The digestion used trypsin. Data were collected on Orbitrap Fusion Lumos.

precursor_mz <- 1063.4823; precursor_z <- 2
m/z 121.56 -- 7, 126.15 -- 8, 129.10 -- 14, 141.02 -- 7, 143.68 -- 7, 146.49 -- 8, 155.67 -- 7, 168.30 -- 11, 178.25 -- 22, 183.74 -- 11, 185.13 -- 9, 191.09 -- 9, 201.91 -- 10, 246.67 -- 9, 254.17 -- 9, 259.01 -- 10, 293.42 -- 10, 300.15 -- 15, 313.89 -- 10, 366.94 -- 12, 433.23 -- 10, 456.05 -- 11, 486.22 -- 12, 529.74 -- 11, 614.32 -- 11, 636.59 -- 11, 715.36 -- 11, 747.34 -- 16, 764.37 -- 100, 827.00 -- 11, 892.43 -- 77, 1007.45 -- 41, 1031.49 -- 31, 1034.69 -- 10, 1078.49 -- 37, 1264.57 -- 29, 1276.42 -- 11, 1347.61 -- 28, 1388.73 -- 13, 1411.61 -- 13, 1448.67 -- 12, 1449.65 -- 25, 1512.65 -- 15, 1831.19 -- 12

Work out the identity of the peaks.
764.37 y7+
892.43 y9+
1007.45 y10+
1078.49 y11+
1264.57 y12+
1411.61 y13+
1512.65 y14+
185.13 b2+
300.15 b3+
486.22 b5+
614.32 b6+
715.36 b7+
747.34 y7-NH3+
1347.61 y13-CH4SO+
1031.49 precursor-CH4SO++

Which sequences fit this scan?
IADAN[+0.9840]KTM[+15.9949]WADGAPGYQSGR [95%]

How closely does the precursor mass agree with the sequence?
Using the theoretical m/z of 1063.4840, one obtains an error of -1.6 ppm.

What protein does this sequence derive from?
SusC/RagA family protein (CTM46_02920, A0A2D3LIW4), residues 828 to 847; number of other genes with the same peptide: 3.